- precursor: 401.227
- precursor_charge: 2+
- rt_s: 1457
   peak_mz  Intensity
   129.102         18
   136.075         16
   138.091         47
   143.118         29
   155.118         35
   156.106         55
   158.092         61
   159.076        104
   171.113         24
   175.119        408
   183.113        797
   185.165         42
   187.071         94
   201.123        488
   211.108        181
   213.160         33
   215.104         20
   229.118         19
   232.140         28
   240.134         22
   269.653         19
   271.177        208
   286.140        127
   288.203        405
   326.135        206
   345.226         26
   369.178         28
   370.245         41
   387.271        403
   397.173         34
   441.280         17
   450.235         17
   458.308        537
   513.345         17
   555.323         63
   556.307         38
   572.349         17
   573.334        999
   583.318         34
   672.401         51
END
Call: EVDAVLR
Reliability: high
Lower-ranked matches: none close
Modified residues: none | Chemical formula: C34H60N10O12 | Intensity explained: 80% | Bond coverage: 6 of 6 | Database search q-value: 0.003 | Protein: Carboxymethylenebutenolidase homolog (Cmbl, Q8R1G2) | Residues: 109-115 | Protein's organism: Mus musculus | Order taken from the database: none
Peak labels: {"143.118": "int(AV-CO)", "158.092": "y1-NH3", "159.076": "int(DA-CO)", "171.113": "int(AV)", "175.119": "y1", "185.165": "int(VL-CO)", "187.071": "int(DA)", "201.123": "a2", "211.108": "b2-H2O", "213.160": "int(VL)", "215.104": "int(VD)", "229.118": "b2", "271.177": "y2-NH3", "286.140": "int(VDA)", "288.203": "y2", "326.135": "b3-H2O", "370.245": "y3-NH3", "387.271": "y3", "397.173": "b4-H2O", "441.280": "y4-NH3", "458.308": "y4", "555.323": "y5-H2O", "556.307": "y5-NH3", "573.334": "y5", "672.401": "y6"}

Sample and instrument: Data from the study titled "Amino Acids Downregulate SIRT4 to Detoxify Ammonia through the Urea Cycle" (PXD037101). Species sampled: Mus musculus. Recorded for this sample: material: liver; extract: carbamyl-lysine peptide immunoenrichment. Enzymatic digestion was performed using trypsin. Spectra were acquired by HCD fragmentation; the instrument was Orbitrap Fusion Lumos.